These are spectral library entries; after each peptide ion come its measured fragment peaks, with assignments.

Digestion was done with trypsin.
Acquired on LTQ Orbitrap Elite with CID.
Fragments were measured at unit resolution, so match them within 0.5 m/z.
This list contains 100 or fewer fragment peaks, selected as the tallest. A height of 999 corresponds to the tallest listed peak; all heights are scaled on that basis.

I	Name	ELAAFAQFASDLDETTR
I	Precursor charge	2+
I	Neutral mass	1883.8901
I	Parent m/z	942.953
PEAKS
296.18 ... 45 [b3-H2O]
367.06 ... 99 [b4-H2O]
375.07 ... 42
377.21 ... 91 [y3]
474.26 ... 47
486.19 ... 67
487.26 ... 50
488.24 ... 62 [y4-H2O]
506.19 ... 333 [y4]
507.44 ... 61
514.23 ... 139 [b5-H2O]
515.17 ... 46 [b5-H2O 13C]
532.14 ... 112 [b5]
558.35 ... 56
565.27 ... 41
585.25 ... 102 [b6-H2O]
603.37 ... 129 [b6]
621.27 ... 305 [y5]
622.33 ... 54 [y5 13C]
637.35 ... 57
643.40 ... 61
647.81 ... 45
713.44 ... 48 [b7-H2O]
714.45 ... 83 [b7-NH3]
731.41 ... 147 [b7]
734.38 ... 548 [y6]
735.50 ... 144 [y6 13C]
750.61 ... 76
758.20 ... 49
765.51 ... 54
786.60 ... 95 [y14²⁺]
788.65 ... 42
793.66 ... 52
794.55 ... 52
802.27 ... 57
813.15 ... 44
822.14 ... 142 [y15²⁺]
849.40 ... 370 [y7]
850.36 ... 155 [y7 13C]
851.15 ... 78
855.61 ... 41
860.44 ... 256 [b8-H2O]
861.49 ... 100 [b8-H2O 13C]
876.75 ... 50
878.47 ... 258 [b8]
879.46 ... 122 [b8 13C]
893.64 ... 79
894.53 ... 82
903.47 ... 52
907.28 ... 44
912.46 ... 47
918.42 ... 125 [y8-H2O]
920.65 ... 57
921.61 ... 45
924.85 ... 115
925.58 ... 185
931.17 ... 77
964.56 ... 59
965.62 ... 122
989.55 ... 103
1007.45 ... 859 [y9]
1008.45 ... 413 [y9 13C]
1009.39 ... 58
1018.54 ... 68 [b10-H2O]
1019.47 ... 45
1036.33 ... 161
1060.83 ... 47
1063.45 ... 44
1072.20 ... 44
1134.67 ... 49
1135.74 ... 48
1136.58 ... 72 [y10-H2O]
1137.59 ... 46
1151.47 ... 116 [b11]
1152.65 ... 62 [b11 13C]
1154.52 ... 999 [y10]
1155.64 ... 398 [y10 13C]
1264.59 ... 149 [b12]
1265.58 ... 219 [y11-NH3]
1266.56 ... 62 [y11-NH3 13C]
1282.61 ... 524 [y11]
1283.61 ... 260 [y11 13C]
1285.71 ... 96
1303.77 ... 139
1318.68 ... 84
1319.60 ... 53
1335.50 ... 56
1336.55 ... 83 [y12-NH3]
1353.63 ... 583 [y12]
1354.67 ... 334 [y12 13C]
1360.89 ... 59
1379.54 ... 108 [b13]
1380.68 ... 44 [b13 13C]
1473.74 ... 51
1474.84 ... 71
1500.66 ... 272 [y13]
1501.70 ... 162 [y13 13C]
1508.55 ... 46 [b14]
1509.65 ... 86
1571.70 ... 73 [y14]
Confidence in the match: 0.98

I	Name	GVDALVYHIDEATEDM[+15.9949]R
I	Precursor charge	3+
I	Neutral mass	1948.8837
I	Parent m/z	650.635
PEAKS
258.17 ... 45
272.04 ... 51 [b3]
315.15 ... 36
322.07 ... 147 [y2]
334.12 ... 51
343.14 ... 76 [b4]
357.25 ... 39
367.17 ... 32
389.14 ... 37
407.23 ... 36
425.21 ... 31
428.28 ... 68
429.29 ... 42
437.18 ... 120 [y3]
456.24 ... 150 [b5]
490.28 ... 44
492.22 ... 34
525.78 ... 38
529.38 ... 34
537.31 ... 57 [b6-H2O]
539.28 ... 31
542.44 ... 135 [b10²⁺]
548.19 ... 45
555.31 ... 153 [b6]
558.51 ... 39
566.13 ... 281 [y4]
567.43 ... 58
576.96 ... 38
584.02 ... 31
584.97 ... 32
586.01 ... 89
587.16 ... 35
587.99 ... 42
589.44 ... 33
592.73 ... 125
599.13 ... 38
603.26 ... 47
606.70 ... 114 [b11²⁺]
607.47 ... 86
608.47 ... 52
611.61 ... 45
614.65 ... 56
616.70 ... 129 [y10²⁺]
617.62 ... 61
618.71 ... 52
619.66 ... 52
623.62 ... 95
626.24 ... 58
627.48 ... 36
628.44 ... 104
629.62 ... 67
630.44 ... 36
632.26 ... 93
633.26 ... 164 [b12-H2O²⁺]
634.12 ... 44
635.12 ... 33
638.66 ... 205
641.68 ... 150
660.47 ... 68
667.35 ... 255 [y5]
668.43 ... 54 [y5 13C]
671.05 ... 39
684.25 ... 78
689.38 ... 215 [y11-H2O²⁺]
692.90 ... 191 [b13²⁺]
698.53 ... 552 [y11²⁺]
699.77 ... 55
718.46 ... 65
738.17 ... 138 [y6]
738.98 ... 292 [y12-H2O²⁺]
748.01 ... 701 [y12²⁺]
749.01 ... 52
757.55 ... 74
759.51 ... 54
795.38 ... 170 [y13-H2O²⁺]
796.22 ... 49
804.35 ... 322 [y13²⁺]
805.00 ... 206
806.04 ... 251 [b15-H2O²⁺]
811.43 ... 32
817.25 ... 40
830.84 ... 47
831.47 ... 59
840.08 ... 248 [y14²⁺]
849.25 ... 53
855.56 ... 44
857.79 ... 43
865.63 ... 35
867.36 ... 44 [y7]
868.38 ... 33
888.58 ... 704 [b16²⁺]
889.63 ... 31
897.63 ... 999 [y15²⁺]
898.59 ... 40
927.61 ... 40
930.43 ... 54
982.43 ... 52 [y8]
1017.55 ... 34
1083.51 ... 56 [b10]
1088.54 ... 153
Confidence in the match: 0.99

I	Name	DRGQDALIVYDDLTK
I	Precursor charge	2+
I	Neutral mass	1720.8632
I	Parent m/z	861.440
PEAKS
361.31 ... 103 [y3]
394.15 ... 62
440.28 ... 69 [b4-NH3]
457.29 ... 44 [b4]
458.31 ... 51 [y4-H2O]
476.33 ... 233 [y4]
477.33 ... 79 [y4 13C]
479.33 ... 74
493.09 ... 99
497.24 ... 55
555.41 ... 74 [b5-NH3]
572.32 ... 561 [b5]
573.42 ... 79
589.59 ... 75
591.35 ... 158 [y5]
592.41 ... 46 [y5 13C]
616.46 ... 47
643.36 ... 70 [b6]
681.31 ... 55
728.50 ... 114
731.10 ... 51
736.38 ... 63 [y6-H2O]
737.53 ... 46
754.44 ... 385 [y6]
755.44 ... 170 [y6 13C]
756.39 ... 342 [b7]
757.42 ... 72 [b7 13C]
767.27 ... 45
779.44 ... 55
785.85 ... 76
788.63 ... 61
794.89 ... 47
795.80 ... 86
797.55 ... 45
804.21 ... 999 [y14²⁺]
805.02 ... 189
809.18 ... 145
822.31 ... 58
823.11 ... 44
825.56 ... 47
827.07 ... 67
829.84 ... 96
831.30 ... 55
835.50 ... 138 [y7-H2O]
836.59 ... 72 [y7-H2O 13C]
838.93 ... 51
839.88 ... 82
840.92 ... 78
841.56 ... 141
842.60 ... 82
843.75 ... 185
844.62 ... 183
845.74 ... 45
849.91 ... 130
852.73 ... 208 [precursor-H2O²⁺]
853.58 ... 235 [y7]
869.50 ... 230 [b8]
870.46 ... 109 [b8 13C]
871.46 ... 42
904.21 ... 54
933.61 ... 47
940.61 ... 91 [a9]
951.56 ... 44 [b9-NH3]
966.49 ... 140 [y8]
967.58 ... 107 [y8 13C]
968.60 ... 512 [b9]
969.64 ... 193 [b9 13C]
994.66 ... 50
1017.93 ... 46
1025.81 ... 49
1026.99 ... 47
1035.31 ... 547
1036.24 ... 222
1079.59 ... 65 [y9]
1091.91 ... 85
1092.69 ... 82
1131.60 ... 176 [b10]
1132.55 ... 119 [b10 13C]
1139.44 ... 46
1148.85 ... 54
1149.89 ... 86
1150.67 ... 310 [y10]
1151.64 ... 265 [y10 13C]
1177.29 ... 62
1178.35 ... 57
1213.62 ... 46
1238.78 ... 48
1246.71 ... 362 [b11]
1247.70 ... 205
1360.75 ... 49
1361.65 ... 325 [b12]
1362.64 ... 217 [b12 13C]
1363.72 ... 72
1450.85 ... 63 [y13]
1474.83 ... 154 [b13]
1475.83 ... 88 [b13 13C]
1476.70 ... 49
1557.97 ... 60
1575.87 ... 127 [b14]
1576.78 ... 75 [b14 13C]
Confidence in the match: 0.99

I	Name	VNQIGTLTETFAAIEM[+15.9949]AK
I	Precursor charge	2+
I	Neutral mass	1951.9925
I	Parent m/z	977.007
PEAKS
455.38 ... 127 [b4]
494.31 ... 163 [y4 or b5-H2O]
595.43 ... 140 [b6-H2O]
607.38 ... 172 [y5]
678.45 ... 255 [y6]
691.14 ... 149
708.51 ... 150 [b7-H2O]
709.47 ... 188 [b7-NH3]
726.49 ... 102 [b7]
749.52 ... 260 [y7]
791.60 ... 103
832.59 ... 100
838.90 ... 110
842.18 ... 146
843.31 ... 97
846.65 ... 152
848.90 ... 171
851.37 ... 114
852.27 ... 93
860.61 ... 140
861.58 ... 145
862.67 ... 127
869.68 ... 94
870.58 ... 227 [y16²⁺]
874.81 ... 103
888.73 ... 108
895.39 ... 111
896.57 ... 357 [y8]
905.37 ... 100
908.48 ... 96
913.51 ... 148
914.96 ... 224
915.90 ... 160
919.59 ... 153
923.81 ... 294
927.52 ... 98
933.11 ... 999
936.25 ... 212
938.22 ... 216
940.05 ... 93
942.54 ... 127
944.63 ... 551
945.72 ... 111
946.62 ... 102
948.50 ... 95
949.82 ... 165
950.67 ... 214
951.54 ... 179
953.07 ... 102
954.51 ... 118
955.25 ... 148
956.09 ... 157
956.97 ... 229
958.51 ... 336
959.27 ... 490
960.41 ... 161
961.70 ... 145
964.64 ... 141
997.51 ... 359 [y9]
1003.93 ... 96
1005.61 ... 101
1027.87 ... 139
1028.74 ... 132
1036.84 ... 122
1046.57 ... 231
1057.51 ... 116 [b10]
1062.81 ... 144
1064.60 ... 318
1070.51 ... 99
1102.82 ... 114
1106.01 ... 139
1108.87 ... 117
1110.76 ... 97
1126.64 ... 499 [y10]
1141.63 ... 97
1169.82 ... 158
1170.95 ... 125
1183.45 ... 96
1185.62 ... 126
1188.02 ... 137
1208.61 ... 97
1209.87 ... 175
1219.59 ... 94
1221.54 ... 107
1225.75 ... 97
1227.61 ... 903 [y11]
1236.86 ... 116
1257.79 ... 106
1258.71 ... 101
1264.75 ... 102
1284.09 ... 109
1307.06 ... 108
1328.75 ... 108 [b13-H2O]
1340.61 ... 412 [y12]
1346.84 ... 99 [b13]
1441.77 ... 228 [y13]
1459.76 ... 236 [b14]
1480.95 ... 287
1498.74 ... 573 [y14]
1611.76 ... 189 [y15]
Confidence in the match: 0.99